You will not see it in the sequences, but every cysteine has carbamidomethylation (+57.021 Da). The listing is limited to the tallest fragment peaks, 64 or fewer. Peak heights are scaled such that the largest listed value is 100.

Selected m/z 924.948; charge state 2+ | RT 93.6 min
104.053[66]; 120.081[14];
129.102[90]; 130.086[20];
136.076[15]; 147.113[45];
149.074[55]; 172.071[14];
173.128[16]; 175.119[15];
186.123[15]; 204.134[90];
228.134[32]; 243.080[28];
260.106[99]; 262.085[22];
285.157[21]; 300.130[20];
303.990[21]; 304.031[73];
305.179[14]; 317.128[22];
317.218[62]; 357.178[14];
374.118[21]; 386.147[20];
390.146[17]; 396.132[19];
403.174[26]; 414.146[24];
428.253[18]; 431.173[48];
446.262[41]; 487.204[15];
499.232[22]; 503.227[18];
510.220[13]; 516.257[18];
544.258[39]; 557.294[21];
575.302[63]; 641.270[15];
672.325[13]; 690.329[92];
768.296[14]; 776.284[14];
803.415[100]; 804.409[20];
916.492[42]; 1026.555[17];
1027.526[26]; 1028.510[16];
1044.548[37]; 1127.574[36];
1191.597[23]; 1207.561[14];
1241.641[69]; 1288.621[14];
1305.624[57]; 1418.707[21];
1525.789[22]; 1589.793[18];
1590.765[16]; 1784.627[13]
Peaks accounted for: y_1 +K 147.113; y_2 +G 204.134; y_3 +L 317.218; y_4 +E 446.262; y_5 +E 575.302; y_6 +D 690.329; y_7 +L 803.415; y_8 +L 916.492; y_9 +Q 1044.548; y_10 +M(+15.99) 1191.597; y_11 +N 1305.624; y_12 +I 1418.707; y_14 +GN 1589.793; b_2 +MQ 260.106; b_3 +G 317.128; b_4 +N 431.173; b_5 +I 544.258; y_1-H2O 129.102; y_1-NH3 130.086; y_2-H2O 186.123; y_4-H2O 428.253; y_5-H2O 557.294; y_6-H2O 672.325; y_9-H2O 1026.555; y_9-NH3 1027.526; y_11-CH4SO 1241.641; y_11-NH3 1288.621; y_14-CH4SO 1525.789; b_2-NH3 243.080; b_4-NH3 414.146; b_6-NH3 641.270; a_4 403.174; a_5 516.257; internal-GN 172.071; internal-NI 228.134; internal-NM(+15.99) 262.085; internal-GNI 285.157; internal-QGN 300.130; internal-DEE 374.118; internal-NM(+15.99)Q 390.146; internal-LDEE 487.204; internal-INM(+15.99)Q 503.227; imm. M 104.053
Candidate sequences:
1. MQGNINM(+15.99)QLLDEELGK [near certain]
Modifications: oxidation on M7
Elemental formula: C76H129N21O28S2
Monoisotopic mass: 1847.8757 Da
Share of listed intensity explained: 78%
From protein: Uncharacterized protein (HCBAA847_0965, A0AAI8QGZ6)
Protein positions: 1-16
Taxon: Helicobacter cinaedi
Neutral mass: 1847.881 Da
Order taken from the database: M1-Q2

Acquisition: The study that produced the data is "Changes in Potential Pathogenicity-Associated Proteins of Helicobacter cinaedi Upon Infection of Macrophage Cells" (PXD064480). The sample was sourced from Helicobacter cinaedi CCUG 18818 = ATCC BAA-847. The proteins underwent trypsin digestion. MS instrument: Q Exactive HF.